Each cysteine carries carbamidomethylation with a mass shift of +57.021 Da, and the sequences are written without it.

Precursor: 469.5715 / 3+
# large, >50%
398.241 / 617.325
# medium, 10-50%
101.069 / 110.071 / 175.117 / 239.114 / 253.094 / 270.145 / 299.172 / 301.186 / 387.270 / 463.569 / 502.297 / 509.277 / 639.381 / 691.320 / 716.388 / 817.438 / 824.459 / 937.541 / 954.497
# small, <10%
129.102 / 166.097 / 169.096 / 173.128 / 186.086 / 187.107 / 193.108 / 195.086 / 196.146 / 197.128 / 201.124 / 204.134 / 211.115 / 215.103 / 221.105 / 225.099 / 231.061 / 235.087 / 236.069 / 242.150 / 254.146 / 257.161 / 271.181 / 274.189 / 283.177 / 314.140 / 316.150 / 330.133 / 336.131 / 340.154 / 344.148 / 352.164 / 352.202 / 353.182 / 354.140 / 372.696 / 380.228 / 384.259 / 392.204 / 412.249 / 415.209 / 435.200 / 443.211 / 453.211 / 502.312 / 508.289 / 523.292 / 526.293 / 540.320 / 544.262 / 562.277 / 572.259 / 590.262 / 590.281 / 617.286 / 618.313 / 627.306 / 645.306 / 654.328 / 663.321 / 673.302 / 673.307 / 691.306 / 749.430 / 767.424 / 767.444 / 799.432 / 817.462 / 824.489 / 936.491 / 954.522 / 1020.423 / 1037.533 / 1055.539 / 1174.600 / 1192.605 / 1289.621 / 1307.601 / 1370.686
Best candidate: VDHTHTVDDLVR, 99%
PTMs: none
Chemical formula: C59H95N19O21
Precursor error: -1.6 ppm
Precursor neutral mass: 1405.693 Da
Fragment annotation: 110.071 (H immonium) | 175.117 (y1) | 187.107 (a2) | 215.103 (b2) | 257.161 (y2-17) | 274.189 (y2) | 316.150 (int. TVD) | 330.133 (int. VDD) | 336.131 (int. DHT-18) | 344.148 (int. DDL) | 352.164 (b3) | 354.140 (int. DHT) | 387.270 (y3) | 435.200 (b4-18) | 443.211 (int. VDDL) | 453.211 (b4) | 463.569 (parent-18^3) | 502.297 (y4) | 562.277 (a5) | 572.259 (b5-18) | 590.262 (b5) | 617.325 (y5) | 645.306 (y11-18^2) | 654.328 (y11^2) | 663.321 (a6) | 673.307 (b6-18) | 691.320 (b6) | 716.388 (y6) | 799.432 (y7-18) | 817.438 (y7) | 936.491 (y8-18) | 954.497 (y8) | 1020.423 (b9) | 1037.533 (y9-18) | 1055.539 (y9) | 1174.600 (y10-18) | 1192.605 (y10) | 1289.621 (y11-18) | 1307.601 (y11)
Likely interfering peptide: LGQIQPPGK, charge 2, m/z 469.28; its peaks: 204.134 (y2) | 299.172 (b3) | 301.186 (y3) | 398.241 (y4) | 412.249 (b4) | 526.293 (y5) | 540.320 (b5) | 639.381 (y6) | 767.444 (y7) | 824.459 (y8)

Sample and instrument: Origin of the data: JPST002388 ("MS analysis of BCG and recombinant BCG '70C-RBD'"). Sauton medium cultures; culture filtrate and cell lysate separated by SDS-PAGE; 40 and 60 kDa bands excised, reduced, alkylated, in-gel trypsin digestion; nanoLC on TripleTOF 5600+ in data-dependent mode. Conditions of this sample: organism: Mycobacterium bovis BCG; medium: Sauton medium; extract: SDS-PAGE gel band, in-gel trypsin digest. Digest: trypsin. Data acquired on TripleTOF 5600.